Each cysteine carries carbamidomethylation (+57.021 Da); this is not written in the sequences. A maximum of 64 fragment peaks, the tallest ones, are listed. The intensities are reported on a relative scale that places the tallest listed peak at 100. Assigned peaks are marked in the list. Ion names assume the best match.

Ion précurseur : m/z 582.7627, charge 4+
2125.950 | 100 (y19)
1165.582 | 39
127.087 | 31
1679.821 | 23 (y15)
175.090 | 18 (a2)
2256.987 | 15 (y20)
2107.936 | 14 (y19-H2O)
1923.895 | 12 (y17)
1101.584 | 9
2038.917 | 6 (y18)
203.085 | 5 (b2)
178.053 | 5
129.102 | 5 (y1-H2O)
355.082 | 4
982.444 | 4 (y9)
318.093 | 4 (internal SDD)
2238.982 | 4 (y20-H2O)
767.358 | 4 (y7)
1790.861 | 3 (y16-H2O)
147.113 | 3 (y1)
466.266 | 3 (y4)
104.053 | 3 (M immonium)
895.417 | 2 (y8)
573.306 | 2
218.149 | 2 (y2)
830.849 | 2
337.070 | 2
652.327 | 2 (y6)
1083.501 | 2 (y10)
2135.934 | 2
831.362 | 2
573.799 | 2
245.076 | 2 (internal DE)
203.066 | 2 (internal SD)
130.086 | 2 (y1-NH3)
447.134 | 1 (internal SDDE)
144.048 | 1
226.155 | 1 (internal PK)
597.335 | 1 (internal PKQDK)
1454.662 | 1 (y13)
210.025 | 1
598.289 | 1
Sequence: AMSDDEPKQDKTSQDADFTAK (confidence 99%)
Modifications: none | Precursor error: -0.3 ppm

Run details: Sampled organism(s): Escherichia coli. Cleaved with trypsin. For these measurements the instrument was Q Exactive Plus. Peaks come from MaxQuant's processed lists, in which most multiply charged fragments are given as 1+.